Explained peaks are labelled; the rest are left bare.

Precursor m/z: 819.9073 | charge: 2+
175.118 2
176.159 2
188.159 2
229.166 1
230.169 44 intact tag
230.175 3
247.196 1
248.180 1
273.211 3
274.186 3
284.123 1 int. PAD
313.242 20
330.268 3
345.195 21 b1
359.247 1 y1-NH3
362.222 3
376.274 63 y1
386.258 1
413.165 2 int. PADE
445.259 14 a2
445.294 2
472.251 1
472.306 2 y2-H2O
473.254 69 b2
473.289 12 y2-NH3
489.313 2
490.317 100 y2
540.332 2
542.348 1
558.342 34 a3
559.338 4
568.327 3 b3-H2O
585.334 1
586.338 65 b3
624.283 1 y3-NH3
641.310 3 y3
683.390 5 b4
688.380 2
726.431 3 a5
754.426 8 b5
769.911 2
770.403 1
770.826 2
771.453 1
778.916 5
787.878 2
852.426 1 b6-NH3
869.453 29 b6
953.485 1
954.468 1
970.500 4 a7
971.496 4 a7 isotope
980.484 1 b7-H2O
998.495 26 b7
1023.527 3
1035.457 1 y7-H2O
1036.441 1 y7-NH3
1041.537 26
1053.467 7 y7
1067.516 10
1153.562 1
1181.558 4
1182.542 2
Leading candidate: [+229.1629]-DQLPADEC[+47.9847]NK[+229.1629]
Conf.: 90%
Elemental formula: C61[13C]8H113N15[15N]2O26S | Theoretical neutral mass: 1637.7972 Da | Protein match: Stress-70 protein, mitochondrial (HSPA9, P38646) | Species: Homo sapiens | Stretches of unproven order: none

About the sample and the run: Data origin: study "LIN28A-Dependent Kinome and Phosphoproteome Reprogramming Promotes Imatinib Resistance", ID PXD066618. The sample comes from Homo sapiens. Protein cleavage by trypsin. Spectra were recorded on Q Exactive Plus using HCD fragmentation.